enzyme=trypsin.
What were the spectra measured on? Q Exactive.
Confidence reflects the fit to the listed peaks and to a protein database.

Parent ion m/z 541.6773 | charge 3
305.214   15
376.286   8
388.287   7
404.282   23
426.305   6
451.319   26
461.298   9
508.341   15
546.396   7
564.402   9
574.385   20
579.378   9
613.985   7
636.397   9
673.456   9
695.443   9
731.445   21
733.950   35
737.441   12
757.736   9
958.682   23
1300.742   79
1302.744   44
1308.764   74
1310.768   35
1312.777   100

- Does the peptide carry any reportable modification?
  Affirmative: a TMTpro tag on the N-terminus and a TMTpro tag on K11.

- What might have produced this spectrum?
  (+304.21)-VGIVGRTGAGK(+304.21) (confidence 99%)

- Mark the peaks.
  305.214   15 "whole tag"
376.286   8 "a_1"
388.287   7 "unknown"
404.282   23 "b_1"
426.305   6 "unknown"
451.319   26 "y_1"
461.298   9 "b_2"
508.341   15 "y_2"
546.396   7 "a_3"
564.402   9 "unknown"
574.385   20 "b_3"
579.378   9 "y_3"
613.985   7 "unknown"
636.397   9 "y_4"
673.456   9 "b_4"
695.443   9 "unknown"
731.445   21 "unknown"
733.950   35 "unknown"
737.441   12 "y_5"
757.736   9 "unknown"
958.682   23 "unknown"
1300.742   79 "unknown"
1302.744   44 "unknown"
1308.764   74 "unknown"
1310.768   35 "unknown"
1312.777   100 "unknown"

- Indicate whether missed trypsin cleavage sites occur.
  Yes, 1; the enzyme did not cut after R6.

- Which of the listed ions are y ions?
  y1, y2, y3, y4 and y5.

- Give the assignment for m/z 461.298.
  m/z 461.298 is b_2: the first 2 residues (VG), charge 1+.

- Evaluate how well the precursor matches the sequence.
  Calc. m/z 541.6781, error -1.5 ppm.